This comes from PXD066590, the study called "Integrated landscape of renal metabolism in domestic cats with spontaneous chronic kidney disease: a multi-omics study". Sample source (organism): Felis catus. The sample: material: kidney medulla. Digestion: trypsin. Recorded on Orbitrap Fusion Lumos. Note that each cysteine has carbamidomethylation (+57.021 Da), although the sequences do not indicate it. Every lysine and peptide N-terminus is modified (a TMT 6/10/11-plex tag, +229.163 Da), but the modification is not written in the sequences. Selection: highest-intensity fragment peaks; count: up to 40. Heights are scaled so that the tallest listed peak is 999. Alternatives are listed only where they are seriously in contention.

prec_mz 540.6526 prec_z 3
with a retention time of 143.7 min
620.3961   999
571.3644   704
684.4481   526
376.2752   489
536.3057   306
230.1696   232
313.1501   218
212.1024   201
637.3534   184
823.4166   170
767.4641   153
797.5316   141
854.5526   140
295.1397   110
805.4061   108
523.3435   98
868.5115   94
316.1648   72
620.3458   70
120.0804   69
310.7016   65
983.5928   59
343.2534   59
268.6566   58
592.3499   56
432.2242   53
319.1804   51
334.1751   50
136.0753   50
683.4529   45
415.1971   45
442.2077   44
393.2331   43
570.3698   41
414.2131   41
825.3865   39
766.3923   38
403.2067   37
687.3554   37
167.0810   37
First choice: ILDILGETCK
Assignment confidence: 0.99
PTMs: only the fixed ones; Molecular formula: C66[13C]8H128N14[15N]2O21S; Calculated monoisotopic mass: 1618.9370 Da; Precursor error: -0.6 ppm; Bonds covered: 8 of 9; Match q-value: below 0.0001
Marked peaks:
- b3, 571.3644
- b4, 684.4481
- y1, 376.2752
- y2, 536.3057
- tag ion, 230.1696
- y3, 637.3534
- y5, 823.4166
- b5, 797.5316
- b6, 854.5526
- y5-H2O, 805.4061
- b7, 983.5928
- b1, 343.2534
- y2(2+), 268.6566
- y3(2+), 319.1804
- y4, 766.3923
- y5-H2O(2+), 403.2067